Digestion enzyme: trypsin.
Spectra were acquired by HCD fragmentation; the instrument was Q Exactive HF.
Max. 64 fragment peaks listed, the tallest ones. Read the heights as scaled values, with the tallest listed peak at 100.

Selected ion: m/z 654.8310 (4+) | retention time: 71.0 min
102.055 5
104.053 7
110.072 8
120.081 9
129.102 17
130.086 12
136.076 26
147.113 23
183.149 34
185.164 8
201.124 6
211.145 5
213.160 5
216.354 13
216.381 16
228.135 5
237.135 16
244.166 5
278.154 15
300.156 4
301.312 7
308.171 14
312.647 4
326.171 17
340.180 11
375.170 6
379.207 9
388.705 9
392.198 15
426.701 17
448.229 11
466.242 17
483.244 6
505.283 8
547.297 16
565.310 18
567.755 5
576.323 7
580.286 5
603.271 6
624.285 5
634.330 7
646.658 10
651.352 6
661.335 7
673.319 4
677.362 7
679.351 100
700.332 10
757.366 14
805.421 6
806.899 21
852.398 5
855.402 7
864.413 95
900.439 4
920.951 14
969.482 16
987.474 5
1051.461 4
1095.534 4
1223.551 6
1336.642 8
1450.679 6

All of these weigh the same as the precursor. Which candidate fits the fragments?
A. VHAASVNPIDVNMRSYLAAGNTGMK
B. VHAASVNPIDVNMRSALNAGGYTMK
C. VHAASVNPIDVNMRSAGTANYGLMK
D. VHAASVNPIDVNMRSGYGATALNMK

VHAASVNPIDVNMRSGYGATALNMK, candidate D. b and y ions matched in the spectrum: 17 for A, 17 for B, 17 for C and 21 for D.

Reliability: 99%
Fragment annotation: imm. M 104.053 | imm. H 110.072 | y1-H2O+ 129.102 | y1-NH3+ 130.086 | imm. Y 136.076 | y1+ 147.113 | internal PI-CO 183.149 | internal PI 211.145 | internal LN 228.135 | b2+ 237.135 | y2+ 278.154 | b3+ 308.171 | internal PID 326.171 | b7++ 340.180 | y3-NH3+ 375.170 | b4+ 379.207 | b8++ 388.705 | y3+ 392.198 | b5-H2O+ 448.229 | b5+ 466.242 | y4+ 505.283 | b6-H2O+ 547.297 | b6+ 565.310 | y5+ 576.323 | y18+++ 646.658 | b7-H2O+ 661.335 | y6+ 677.362 | b7+ 679.351 | y14++ 757.366 | y8+ 805.421 | y15++ 806.899 | y16-H2O++ 855.402 | y16++ 864.413 | y17++ 920.951 | y18++ 969.482